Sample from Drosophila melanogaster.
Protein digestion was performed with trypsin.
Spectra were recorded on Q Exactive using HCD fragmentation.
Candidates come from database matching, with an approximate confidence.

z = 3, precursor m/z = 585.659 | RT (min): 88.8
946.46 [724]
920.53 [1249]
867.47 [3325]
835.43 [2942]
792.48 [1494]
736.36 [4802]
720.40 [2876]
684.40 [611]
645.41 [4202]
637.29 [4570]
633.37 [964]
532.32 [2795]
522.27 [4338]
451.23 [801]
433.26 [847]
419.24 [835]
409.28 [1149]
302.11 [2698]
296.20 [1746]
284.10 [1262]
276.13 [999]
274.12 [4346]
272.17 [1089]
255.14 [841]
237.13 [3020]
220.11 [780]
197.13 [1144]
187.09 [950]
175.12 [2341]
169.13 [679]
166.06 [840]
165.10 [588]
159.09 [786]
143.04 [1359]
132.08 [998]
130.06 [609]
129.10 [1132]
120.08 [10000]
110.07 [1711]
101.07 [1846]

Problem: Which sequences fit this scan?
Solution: VHPVVLFQVVDAFER
ID confidence: 99%

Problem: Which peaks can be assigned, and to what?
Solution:
120.08 imm. F
736.36 y6
637.29 y5
522.27 y4
645.41 b6
237.13 b2
835.43 y7
532.32 b5
175.12 y1
101.07 imm. Q
296.20 internal-PVV
110.07 imm. H
792.48 b7
920.53 b8
409.28 internal-PVVL
197.13 internal-PV
276.13 internal-FQ
433.26 b4
451.23 y3
946.46 y8-NH3
169.13 internal-PV-CO

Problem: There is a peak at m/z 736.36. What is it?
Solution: m/z 736.36 represents y6, namely the last 6 residues (VDAFER), charge 1+.

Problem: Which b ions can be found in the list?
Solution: b2, b4, b5, b6, b7 and b8.

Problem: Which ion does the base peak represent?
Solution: m/z 120.08 is imm. F: the immonium ion of phenylalanine.